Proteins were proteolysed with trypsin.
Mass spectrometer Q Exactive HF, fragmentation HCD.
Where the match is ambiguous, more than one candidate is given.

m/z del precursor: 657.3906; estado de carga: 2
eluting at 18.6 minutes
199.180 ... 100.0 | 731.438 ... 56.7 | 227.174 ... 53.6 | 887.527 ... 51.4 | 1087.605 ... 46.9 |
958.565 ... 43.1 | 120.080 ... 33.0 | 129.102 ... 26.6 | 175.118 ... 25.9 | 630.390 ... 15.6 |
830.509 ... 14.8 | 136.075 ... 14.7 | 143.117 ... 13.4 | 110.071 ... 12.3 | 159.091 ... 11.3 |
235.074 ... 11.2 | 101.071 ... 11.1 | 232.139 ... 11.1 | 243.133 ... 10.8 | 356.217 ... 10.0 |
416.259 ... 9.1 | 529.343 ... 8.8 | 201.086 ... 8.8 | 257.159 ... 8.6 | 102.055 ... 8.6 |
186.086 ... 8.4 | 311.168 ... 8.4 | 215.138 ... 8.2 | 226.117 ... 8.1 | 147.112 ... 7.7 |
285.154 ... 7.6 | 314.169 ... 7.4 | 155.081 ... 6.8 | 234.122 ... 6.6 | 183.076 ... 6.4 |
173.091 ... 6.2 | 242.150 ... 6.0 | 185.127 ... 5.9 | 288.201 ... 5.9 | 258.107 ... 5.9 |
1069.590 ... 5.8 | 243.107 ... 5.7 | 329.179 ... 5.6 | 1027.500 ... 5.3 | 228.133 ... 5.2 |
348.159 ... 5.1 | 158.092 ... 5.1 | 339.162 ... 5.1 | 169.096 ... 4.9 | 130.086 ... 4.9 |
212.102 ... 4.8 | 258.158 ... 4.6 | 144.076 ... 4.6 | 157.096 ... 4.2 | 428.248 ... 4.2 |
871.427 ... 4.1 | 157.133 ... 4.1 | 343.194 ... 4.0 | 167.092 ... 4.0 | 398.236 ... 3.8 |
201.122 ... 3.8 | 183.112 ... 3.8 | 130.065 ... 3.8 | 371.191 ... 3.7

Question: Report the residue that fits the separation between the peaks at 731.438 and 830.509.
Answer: Delta = 99.071; match: valine (V) (residue mass 99.068).

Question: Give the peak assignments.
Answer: y_1 +R at 175.118, y_2 +L at 288.201, y_3 +Q at 416.259, y_4 +I at 529.343, y_5 +T at 630.390, y_6 +T at 731.438, y_7 +V at 830.509, y_8 +G at 887.527, y_9 +A at 958.565, y_10 +E at 1087.605, b_2 +LL at 227.174, b_3 +E at 356.217, y_1-NH3 at 158.092, y_10-H2O at 1069.590, a_2 at 199.180, internal GV-CO at 129.102, internal GV at 157.096, internal EA-CO at 173.091, internal EA-H2O at 183.076, internal VT-H2O at 183.112, internal EA at 201.086, internal VT at 201.122, internal TI at 215.138, internal AGV at 228.133, internal IQ at 242.150, internal LE at 243.133, internal EAG at 258.107, internal LEA at 314.169, internal AGVT at 329.179, internal TIQ at 343.194, internal LEAG at 371.191, Imm-Q at 101.071, Imm-E at 102.055

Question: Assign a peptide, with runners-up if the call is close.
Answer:
1. LLEAGVTTIQLR (secure, 99%)

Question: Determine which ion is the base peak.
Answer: The identity of the m/z 199.180 peak is a_2: the first 2 residues (LL), charge 1+, minus CO.

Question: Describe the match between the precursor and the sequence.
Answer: The error is -3.7 ppm relative to the theoretical m/z of 657.3930.